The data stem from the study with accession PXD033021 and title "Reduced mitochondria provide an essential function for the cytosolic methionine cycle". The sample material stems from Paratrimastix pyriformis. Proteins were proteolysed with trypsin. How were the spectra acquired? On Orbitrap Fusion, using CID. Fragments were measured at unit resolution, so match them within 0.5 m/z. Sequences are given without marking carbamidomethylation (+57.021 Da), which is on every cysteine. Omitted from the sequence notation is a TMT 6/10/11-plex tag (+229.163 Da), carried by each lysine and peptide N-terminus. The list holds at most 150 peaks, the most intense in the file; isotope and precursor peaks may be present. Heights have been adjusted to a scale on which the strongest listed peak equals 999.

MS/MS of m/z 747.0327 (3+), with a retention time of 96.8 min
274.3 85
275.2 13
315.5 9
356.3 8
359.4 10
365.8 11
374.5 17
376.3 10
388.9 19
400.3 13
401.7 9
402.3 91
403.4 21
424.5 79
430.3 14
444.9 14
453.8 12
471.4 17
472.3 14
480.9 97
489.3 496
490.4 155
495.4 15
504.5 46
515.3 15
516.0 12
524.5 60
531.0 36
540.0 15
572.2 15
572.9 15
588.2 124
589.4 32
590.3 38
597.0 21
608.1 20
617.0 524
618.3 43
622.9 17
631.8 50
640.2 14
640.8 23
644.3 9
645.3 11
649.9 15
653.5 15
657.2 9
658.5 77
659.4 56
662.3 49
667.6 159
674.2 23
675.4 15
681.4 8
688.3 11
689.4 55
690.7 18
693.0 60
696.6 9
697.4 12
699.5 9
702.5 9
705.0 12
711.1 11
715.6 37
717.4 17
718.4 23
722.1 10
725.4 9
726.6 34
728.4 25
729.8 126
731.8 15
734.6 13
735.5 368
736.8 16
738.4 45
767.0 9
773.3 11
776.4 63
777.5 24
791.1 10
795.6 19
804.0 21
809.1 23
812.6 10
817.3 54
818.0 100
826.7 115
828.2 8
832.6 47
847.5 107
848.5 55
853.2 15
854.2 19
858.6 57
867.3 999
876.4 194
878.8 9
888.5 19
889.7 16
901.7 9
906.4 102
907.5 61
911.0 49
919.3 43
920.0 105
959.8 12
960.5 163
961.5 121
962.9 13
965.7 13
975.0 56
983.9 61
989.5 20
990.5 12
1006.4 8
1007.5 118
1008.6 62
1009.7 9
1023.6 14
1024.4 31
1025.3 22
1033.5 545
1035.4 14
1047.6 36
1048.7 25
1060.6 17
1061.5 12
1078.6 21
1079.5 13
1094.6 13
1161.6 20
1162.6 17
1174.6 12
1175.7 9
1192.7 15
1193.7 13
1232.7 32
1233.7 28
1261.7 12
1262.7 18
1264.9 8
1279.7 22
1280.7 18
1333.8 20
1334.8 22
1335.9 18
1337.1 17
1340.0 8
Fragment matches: y2 (274.3) | y3 (402.3) | y4 (489.3) | y6 (689.4) | y8 (906.4) | y9 (1007.5) | y9^2 (504.5) | y10 (1078.6) | y11^2 (597.0) | y12 (1279.7) | b3 (590.3) | b4 (776.4) | b5 (847.5) | b6 (960.5) | b6^2 (480.9) | b7 (1047.6) | b9 (1232.7) | b9^2 (617.0) | b10 (1333.8) | b10^2 (667.6) | b13^2 (826.7) | b14^2 (876.4) | y9-H2O (989.5) | b14-H2O^2 (867.3) | y3 iso1 (403.4) | y4 iso1 (490.4) | b4 iso1 (777.5) | b5 iso1 (848.5) | y8 iso1 (907.5) | b6 iso1 (961.5) | y9-H2O iso1 (990.5) | y9 iso1 (1008.6) | b7 iso1 (1048.7) | y10 iso1 (1079.5) | b9 iso1 (1233.7) | y12 iso1 (1280.7)
Top hit: EACWAISNATCGTVSQVR
Conf.: 0.99
Modifications: only the fixed ones; Formula: C90[13C]4H152N27[15N]O31S2; Theoretical neutral mass: 2238.0724 Da; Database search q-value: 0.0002; Neutral mass: 2238.076 Da; Order not fixed by the main ion series: E1-C3, C11-G12, V17-R18